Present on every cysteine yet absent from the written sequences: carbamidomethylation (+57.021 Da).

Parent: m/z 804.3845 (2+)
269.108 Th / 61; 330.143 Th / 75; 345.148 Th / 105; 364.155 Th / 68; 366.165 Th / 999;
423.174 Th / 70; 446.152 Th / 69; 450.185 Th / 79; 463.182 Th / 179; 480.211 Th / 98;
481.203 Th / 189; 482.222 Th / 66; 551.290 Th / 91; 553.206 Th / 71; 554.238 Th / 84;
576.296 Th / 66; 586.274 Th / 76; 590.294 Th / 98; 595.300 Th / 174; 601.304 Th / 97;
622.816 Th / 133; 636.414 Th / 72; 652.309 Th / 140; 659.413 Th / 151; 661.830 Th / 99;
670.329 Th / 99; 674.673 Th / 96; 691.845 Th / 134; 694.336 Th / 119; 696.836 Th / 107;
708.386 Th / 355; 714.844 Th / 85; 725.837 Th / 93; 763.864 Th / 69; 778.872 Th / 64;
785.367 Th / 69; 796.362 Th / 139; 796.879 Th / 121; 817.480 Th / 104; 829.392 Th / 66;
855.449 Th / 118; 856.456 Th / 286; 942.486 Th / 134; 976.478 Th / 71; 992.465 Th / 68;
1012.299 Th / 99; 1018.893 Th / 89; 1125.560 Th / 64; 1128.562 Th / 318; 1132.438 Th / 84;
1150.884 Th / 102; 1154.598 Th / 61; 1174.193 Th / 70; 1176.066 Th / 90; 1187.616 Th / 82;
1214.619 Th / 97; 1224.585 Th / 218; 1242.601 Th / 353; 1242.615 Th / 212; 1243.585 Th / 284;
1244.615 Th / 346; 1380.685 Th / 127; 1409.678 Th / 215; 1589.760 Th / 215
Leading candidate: TWGLHLFSWNPSY
ID confidence: secure, 99%
Also possible: none found
Modified residues: none | Formula: C79H102N18O19 | Theoretical neutral mass: 1606.7569 Da | Error: -1.5 ppm | Intensity explained: 40% | Backbone bonds with an ion: 7 of 12 | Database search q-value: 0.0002 | Protein match: Lactadherin (MFGE8, Q08431) | Position in protein: 254-266 | Protein's organism: Homo sapiens | Order taken from the database: T1-H5, S12-Y13
Peak annotations: y2 (269.11), y3 (366.17), y4 (480.21), b5 (595.30), b6 (708.39), b7 (855.45), b8 (942.49), b9 (1128.56), b10 (1242.60), b11^2+ (670.33), y4-NH3 (463.18), y11-NH3^2+ (652.31), b10-H2O (1224.59), b11-NH3^2+ (661.83), b12-NH3 (1409.68)

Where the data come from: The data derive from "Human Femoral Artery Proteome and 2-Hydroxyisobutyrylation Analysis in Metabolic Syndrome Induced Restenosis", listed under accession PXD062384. Organism(s): Homo sapiens. The digest was prepared with trypsin. Acquisition instrument: timsTOF Pro. The software merged each recognised isotope cluster into one peak at charge 1.